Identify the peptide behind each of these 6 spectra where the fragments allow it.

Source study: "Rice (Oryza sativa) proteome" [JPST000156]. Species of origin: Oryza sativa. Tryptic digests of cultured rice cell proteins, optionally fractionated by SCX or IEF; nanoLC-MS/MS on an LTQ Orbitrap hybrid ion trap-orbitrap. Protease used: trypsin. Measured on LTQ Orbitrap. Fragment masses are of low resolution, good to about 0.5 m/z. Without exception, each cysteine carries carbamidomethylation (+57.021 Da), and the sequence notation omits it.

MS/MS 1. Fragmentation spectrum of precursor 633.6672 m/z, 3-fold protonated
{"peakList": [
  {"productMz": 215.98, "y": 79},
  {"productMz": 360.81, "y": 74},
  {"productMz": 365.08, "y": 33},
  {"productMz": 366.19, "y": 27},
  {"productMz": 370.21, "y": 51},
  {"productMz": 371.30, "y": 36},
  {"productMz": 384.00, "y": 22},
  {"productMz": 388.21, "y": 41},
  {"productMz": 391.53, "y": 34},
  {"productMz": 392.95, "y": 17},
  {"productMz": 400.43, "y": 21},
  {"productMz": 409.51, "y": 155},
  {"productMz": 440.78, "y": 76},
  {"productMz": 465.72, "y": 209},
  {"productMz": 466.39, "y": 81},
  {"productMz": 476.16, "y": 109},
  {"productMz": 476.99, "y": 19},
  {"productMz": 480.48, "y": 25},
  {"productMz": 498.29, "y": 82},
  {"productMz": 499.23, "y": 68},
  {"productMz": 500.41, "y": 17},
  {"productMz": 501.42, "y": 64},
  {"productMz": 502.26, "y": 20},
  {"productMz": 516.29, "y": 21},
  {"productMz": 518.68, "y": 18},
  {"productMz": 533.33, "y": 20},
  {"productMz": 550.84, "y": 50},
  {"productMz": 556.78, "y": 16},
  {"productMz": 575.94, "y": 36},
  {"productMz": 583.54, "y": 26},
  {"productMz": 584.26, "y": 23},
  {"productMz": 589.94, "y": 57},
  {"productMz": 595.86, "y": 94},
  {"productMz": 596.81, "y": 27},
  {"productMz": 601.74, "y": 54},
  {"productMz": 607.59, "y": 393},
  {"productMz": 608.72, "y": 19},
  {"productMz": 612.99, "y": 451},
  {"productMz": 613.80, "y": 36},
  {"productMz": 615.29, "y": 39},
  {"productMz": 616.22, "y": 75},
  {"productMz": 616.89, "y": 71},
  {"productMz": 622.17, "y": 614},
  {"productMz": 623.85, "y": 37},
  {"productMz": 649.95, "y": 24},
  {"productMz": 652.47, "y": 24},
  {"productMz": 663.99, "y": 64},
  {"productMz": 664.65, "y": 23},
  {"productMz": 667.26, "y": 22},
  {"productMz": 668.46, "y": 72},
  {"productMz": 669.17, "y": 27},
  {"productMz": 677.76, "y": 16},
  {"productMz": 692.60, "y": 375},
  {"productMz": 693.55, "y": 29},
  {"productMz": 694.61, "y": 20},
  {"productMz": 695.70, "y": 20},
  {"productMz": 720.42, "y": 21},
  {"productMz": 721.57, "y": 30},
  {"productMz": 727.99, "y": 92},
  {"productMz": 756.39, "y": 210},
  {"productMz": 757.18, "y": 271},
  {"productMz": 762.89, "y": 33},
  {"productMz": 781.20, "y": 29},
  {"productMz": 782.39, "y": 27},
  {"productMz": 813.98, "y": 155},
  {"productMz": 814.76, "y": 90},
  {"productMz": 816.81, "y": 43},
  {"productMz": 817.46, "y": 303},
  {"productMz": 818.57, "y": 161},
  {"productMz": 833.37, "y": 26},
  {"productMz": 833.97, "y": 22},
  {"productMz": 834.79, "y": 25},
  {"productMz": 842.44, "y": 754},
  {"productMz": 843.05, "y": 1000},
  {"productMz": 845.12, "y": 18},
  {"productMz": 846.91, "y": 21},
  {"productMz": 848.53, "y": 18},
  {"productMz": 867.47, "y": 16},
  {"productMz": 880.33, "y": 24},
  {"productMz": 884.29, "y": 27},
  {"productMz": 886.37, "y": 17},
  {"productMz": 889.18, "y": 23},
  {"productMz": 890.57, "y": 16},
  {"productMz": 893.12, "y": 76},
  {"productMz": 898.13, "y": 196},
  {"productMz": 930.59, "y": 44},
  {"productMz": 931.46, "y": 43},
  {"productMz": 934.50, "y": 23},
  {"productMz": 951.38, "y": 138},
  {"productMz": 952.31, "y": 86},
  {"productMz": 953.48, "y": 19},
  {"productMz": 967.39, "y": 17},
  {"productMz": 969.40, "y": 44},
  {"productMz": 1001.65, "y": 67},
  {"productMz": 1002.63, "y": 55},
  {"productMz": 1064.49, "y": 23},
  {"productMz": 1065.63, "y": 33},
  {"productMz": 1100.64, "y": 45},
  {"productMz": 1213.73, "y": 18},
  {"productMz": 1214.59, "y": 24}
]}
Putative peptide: NTGDGAGILVALPHNFFR (high)
Peak identities:
mz,ion
215.98,b2
388.21,b4
409.51,y6²⁺
465.72,y7²⁺
476.16,b11-H2O²⁺
498.29,b6-H2O
550.84,y9²⁺
595.86,y17³⁺
607.59,y10²⁺
663.99,y11²⁺
692.60,y12²⁺
727.99,y13²⁺
756.39,y14²⁺
813.98,y15²⁺
817.46,y6
818.57,y6 isotope
842.44,y16²⁺
893.12,y17²⁺
898.13,b10
951.38,b11-H2O
952.31,b11-H2O isotope
969.40,b11
1100.64,y9

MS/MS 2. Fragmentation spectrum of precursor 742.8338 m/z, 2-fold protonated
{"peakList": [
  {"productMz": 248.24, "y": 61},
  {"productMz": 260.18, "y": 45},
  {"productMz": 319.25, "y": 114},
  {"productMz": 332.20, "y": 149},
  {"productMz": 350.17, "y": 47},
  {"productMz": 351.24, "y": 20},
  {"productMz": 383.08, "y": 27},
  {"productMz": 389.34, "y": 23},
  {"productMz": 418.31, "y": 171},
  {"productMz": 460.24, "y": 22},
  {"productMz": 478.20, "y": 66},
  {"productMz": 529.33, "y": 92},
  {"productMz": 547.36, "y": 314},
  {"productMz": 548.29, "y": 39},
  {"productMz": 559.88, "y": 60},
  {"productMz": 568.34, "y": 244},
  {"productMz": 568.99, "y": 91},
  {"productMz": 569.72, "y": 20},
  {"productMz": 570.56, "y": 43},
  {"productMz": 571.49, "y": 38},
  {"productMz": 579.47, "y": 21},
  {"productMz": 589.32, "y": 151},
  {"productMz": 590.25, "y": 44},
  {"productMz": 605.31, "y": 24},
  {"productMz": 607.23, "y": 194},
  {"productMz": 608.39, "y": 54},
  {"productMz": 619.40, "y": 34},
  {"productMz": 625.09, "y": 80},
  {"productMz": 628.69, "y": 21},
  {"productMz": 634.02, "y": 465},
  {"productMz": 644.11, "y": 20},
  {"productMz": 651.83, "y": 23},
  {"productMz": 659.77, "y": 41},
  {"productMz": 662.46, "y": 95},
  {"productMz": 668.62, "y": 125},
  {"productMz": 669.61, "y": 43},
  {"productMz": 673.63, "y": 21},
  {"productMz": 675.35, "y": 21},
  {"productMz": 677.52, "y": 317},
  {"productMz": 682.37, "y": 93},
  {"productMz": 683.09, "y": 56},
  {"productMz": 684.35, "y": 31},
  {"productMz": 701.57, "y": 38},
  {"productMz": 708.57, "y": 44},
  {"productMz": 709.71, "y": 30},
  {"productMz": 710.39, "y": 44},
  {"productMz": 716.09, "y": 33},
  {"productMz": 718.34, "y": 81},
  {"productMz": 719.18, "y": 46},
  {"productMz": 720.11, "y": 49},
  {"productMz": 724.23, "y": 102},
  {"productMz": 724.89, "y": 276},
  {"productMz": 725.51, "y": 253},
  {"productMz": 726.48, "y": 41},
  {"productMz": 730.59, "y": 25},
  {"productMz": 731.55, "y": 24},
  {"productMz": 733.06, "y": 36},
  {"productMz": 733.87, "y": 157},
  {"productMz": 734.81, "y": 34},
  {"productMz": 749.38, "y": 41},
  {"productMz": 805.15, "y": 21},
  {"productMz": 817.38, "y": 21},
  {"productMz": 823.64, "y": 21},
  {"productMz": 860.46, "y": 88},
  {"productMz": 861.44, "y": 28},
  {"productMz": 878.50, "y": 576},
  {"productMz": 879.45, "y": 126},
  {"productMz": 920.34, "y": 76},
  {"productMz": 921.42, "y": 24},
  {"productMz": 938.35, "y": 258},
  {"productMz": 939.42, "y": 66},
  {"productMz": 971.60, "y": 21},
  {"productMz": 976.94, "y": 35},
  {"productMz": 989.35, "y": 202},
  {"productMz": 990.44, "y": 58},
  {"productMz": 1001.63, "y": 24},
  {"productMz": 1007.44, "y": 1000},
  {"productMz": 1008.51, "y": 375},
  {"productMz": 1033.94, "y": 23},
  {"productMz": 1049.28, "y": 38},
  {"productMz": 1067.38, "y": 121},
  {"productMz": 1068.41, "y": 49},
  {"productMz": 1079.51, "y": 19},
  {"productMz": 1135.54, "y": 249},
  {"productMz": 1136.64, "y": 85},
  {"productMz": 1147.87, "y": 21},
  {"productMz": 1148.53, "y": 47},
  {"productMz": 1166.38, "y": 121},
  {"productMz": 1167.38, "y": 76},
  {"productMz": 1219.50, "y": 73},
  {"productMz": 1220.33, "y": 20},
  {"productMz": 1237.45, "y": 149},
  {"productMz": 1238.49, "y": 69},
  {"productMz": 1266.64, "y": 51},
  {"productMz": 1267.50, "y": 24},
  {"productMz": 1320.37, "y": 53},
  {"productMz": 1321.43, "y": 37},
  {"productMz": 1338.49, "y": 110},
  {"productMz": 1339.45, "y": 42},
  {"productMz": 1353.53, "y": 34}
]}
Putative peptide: MSMKEESDEVATK (high)
Peak identities:
mz,ion
248.24,y2
319.25,y3
350.17,b3
418.31,y4
460.24,b4-H2O
478.20,b4
529.33,y5-H2O
547.36,y5
548.29,y5 isotope
568.34,y10²⁺
589.32,b5-H2O
607.23,b5
608.39,b5 isotope
634.02,y11²⁺
662.46,y6
677.52,y12²⁺
718.34,b6-H2O
733.87,parent-H2O²⁺
749.38,y7
860.46,y8-H2O
878.50,y8
879.45,y8 isotope
920.34,b8-H2O
938.35,b8
939.42,b8 isotope
989.35,y9-H2O
1007.44,y9
1008.51,y9 isotope
1049.28,b9-H2O
1067.38,b9
1068.41,b9 isotope
1135.54,y10
1136.64,y10 isotope
1148.53,b10-H2O
1166.38,b10
1167.38,b10 isotope
1219.50,b11-H2O
1237.45,b11
1238.49,b11 isotope
1266.64,y11
1267.50,y11 isotope
1338.49,b12
1339.45,b12 isotope
1353.53,y12

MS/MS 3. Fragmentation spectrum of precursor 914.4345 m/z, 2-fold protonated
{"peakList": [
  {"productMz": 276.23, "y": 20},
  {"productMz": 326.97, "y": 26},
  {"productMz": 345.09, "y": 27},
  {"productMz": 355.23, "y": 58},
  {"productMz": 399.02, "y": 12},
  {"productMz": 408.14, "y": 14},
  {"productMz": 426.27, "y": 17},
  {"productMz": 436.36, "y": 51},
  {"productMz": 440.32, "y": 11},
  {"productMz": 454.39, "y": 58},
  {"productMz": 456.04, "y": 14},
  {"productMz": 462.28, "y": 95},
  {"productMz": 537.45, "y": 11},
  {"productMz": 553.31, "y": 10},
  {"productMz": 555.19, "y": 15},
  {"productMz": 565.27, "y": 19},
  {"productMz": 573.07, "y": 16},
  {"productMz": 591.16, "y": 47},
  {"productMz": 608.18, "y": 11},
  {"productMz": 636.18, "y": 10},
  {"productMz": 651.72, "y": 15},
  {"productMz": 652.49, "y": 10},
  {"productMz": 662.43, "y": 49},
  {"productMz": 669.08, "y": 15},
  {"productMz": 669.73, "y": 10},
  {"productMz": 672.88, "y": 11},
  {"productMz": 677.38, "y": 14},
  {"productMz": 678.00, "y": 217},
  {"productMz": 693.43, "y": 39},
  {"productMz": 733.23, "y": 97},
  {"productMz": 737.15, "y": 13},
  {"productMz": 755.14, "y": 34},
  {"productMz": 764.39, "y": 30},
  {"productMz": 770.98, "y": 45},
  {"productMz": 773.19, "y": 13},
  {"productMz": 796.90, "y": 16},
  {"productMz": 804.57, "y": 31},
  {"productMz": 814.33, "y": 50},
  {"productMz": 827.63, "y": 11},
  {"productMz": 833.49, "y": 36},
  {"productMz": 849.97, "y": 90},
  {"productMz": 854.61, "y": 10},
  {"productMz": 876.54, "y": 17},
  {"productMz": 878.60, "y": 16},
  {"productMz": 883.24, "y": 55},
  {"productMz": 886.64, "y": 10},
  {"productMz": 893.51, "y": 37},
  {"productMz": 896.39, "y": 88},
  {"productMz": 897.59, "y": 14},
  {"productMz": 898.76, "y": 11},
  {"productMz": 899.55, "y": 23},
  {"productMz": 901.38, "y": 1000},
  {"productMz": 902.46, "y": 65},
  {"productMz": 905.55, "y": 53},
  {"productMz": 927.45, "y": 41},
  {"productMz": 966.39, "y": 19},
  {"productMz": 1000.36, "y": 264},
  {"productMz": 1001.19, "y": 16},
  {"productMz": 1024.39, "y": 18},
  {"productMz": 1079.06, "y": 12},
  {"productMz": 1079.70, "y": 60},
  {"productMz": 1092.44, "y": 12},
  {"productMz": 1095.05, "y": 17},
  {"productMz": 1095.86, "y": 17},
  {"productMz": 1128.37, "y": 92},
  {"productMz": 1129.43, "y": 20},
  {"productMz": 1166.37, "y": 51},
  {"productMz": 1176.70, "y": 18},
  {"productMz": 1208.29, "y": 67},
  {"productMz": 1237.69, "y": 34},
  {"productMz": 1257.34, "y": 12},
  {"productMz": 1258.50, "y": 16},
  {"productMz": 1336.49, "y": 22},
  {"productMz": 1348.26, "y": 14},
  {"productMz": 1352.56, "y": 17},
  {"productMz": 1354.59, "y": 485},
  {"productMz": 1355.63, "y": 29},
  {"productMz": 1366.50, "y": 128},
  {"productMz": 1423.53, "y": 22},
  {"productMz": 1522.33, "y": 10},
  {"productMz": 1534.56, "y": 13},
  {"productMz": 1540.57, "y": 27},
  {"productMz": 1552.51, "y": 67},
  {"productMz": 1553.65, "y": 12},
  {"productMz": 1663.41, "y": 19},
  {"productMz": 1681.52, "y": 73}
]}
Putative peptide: [Acetyl]-SASGEPEKVPAAAEGEEK (high)
Peak identities:
mz,ion
276.23,y2
326.97,b4-H2O
345.09,b4
462.28,y4
591.16,y5
662.43,y6
678.00,y13²⁺
733.23,y7
770.98,y15²⁺
814.33,y16²⁺
849.97,y17²⁺
883.24,y9-H2O
901.38,y9
902.46,y9 isotope
905.55,parent-H2O²⁺
927.45,b9
1000.36,y10
1001.19,y10 isotope
1128.37,y11
1129.43,y11 isotope
1166.37,b12
1237.69,b13
1336.49,y13-H2O
1354.59,y13
1355.63,y13 isotope
1366.50,b14
1423.53,b15
1540.57,y15
1552.51,b16
1553.65,b16 isotope
1681.52,b17

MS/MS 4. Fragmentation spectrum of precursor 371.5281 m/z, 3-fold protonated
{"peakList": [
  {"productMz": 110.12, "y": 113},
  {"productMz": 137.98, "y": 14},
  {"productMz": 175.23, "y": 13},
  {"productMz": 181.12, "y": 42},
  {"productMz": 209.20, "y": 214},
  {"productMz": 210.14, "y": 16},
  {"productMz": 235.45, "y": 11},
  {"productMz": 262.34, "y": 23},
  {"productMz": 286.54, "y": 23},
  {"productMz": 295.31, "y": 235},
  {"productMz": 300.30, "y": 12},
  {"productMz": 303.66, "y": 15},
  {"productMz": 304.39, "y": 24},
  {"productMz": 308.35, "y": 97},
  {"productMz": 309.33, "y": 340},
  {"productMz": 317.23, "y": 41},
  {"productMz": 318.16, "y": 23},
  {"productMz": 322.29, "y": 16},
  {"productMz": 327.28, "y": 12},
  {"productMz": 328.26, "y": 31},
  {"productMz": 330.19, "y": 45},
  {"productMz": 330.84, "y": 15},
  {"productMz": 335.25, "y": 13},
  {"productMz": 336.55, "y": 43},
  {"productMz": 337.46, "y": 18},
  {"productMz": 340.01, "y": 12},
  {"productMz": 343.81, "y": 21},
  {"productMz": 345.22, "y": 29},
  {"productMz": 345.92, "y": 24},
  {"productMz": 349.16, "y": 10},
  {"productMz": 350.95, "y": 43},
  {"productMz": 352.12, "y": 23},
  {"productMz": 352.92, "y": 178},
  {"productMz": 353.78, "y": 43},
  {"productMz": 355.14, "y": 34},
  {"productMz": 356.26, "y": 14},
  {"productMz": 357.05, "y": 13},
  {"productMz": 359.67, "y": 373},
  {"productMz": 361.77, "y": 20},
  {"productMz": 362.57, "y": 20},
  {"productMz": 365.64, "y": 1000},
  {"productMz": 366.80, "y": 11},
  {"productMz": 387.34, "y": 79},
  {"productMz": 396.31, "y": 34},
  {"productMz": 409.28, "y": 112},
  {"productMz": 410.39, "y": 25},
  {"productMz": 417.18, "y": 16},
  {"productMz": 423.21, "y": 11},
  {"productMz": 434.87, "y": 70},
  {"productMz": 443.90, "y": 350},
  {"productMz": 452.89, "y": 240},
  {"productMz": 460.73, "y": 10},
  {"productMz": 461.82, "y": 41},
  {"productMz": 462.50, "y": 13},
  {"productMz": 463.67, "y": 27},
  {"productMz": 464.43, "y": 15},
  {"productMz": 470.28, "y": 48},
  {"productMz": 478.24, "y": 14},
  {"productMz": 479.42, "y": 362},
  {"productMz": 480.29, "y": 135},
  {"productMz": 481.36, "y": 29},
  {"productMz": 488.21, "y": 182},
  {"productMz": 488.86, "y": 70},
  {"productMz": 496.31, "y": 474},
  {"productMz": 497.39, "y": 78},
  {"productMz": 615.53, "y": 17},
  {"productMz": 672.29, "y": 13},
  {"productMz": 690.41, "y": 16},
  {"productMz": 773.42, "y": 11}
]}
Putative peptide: HALTGHSFSR (high)
Peak identities:
mz,ion
110.12,immonium H
181.12,a2
209.20,b2
262.34,y2
308.35,y5-H2O²⁺
309.33,b6²⁺
317.23,y5²⁺
345.92,y6²⁺
352.92,b7²⁺
365.64,parent-H2O³⁺
396.31,y7²⁺
409.28,y3
410.39,y3 isotope
443.90,y8-H2O²⁺
452.89,y8²⁺
479.42,y9-H2O²⁺ or y4-NH3
488.21,y9²⁺
496.31,y4
497.39,y4 isotope

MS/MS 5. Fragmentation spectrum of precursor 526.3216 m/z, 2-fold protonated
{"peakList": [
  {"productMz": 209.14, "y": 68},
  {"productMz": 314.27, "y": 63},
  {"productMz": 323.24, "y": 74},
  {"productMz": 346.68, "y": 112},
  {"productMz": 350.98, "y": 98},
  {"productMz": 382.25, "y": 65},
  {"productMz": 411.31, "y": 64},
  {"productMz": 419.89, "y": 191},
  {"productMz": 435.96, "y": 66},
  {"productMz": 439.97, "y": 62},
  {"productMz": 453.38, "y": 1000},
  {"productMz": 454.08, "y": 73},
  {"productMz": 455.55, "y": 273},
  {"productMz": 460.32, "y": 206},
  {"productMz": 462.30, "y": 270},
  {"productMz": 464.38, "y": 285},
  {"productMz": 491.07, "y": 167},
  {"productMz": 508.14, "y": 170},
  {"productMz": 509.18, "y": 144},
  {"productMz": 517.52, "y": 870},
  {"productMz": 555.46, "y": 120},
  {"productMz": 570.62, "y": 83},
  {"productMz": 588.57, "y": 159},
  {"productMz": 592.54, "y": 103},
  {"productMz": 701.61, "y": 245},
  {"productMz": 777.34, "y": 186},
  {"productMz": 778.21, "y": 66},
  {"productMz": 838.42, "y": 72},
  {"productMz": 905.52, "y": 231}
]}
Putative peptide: AAAHLKGGAKK (high)
Peak identities:
mz,ion
323.24,a4
419.89,y8²⁺
453.38,b10²⁺
455.55,y9²⁺
460.32,y5
464.38,b5
491.07,y10²⁺
517.52,parent-H2O²⁺
588.57,y6
592.54,b6
701.61,y7
777.34,b9
778.21,b9 isotope
838.42,y8
905.52,b10

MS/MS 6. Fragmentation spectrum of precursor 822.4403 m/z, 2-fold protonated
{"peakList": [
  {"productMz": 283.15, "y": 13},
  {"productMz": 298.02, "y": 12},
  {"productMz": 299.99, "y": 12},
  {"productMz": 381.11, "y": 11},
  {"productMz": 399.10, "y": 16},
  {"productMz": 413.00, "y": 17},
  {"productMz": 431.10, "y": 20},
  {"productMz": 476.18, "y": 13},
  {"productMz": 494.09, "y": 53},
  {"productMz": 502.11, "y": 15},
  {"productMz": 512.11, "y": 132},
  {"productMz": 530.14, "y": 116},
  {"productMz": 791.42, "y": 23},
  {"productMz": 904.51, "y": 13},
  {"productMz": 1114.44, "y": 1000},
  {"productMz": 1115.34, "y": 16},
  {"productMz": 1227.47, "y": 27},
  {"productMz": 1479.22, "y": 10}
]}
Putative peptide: VDTTIPIEDTIGELK (low)
Peak identities:
mz,ion
298.02,b3-H2O
399.10,b4-H2O
512.11,b5-H2O
530.14,b5
1114.44,y10
1115.34,y10 isotope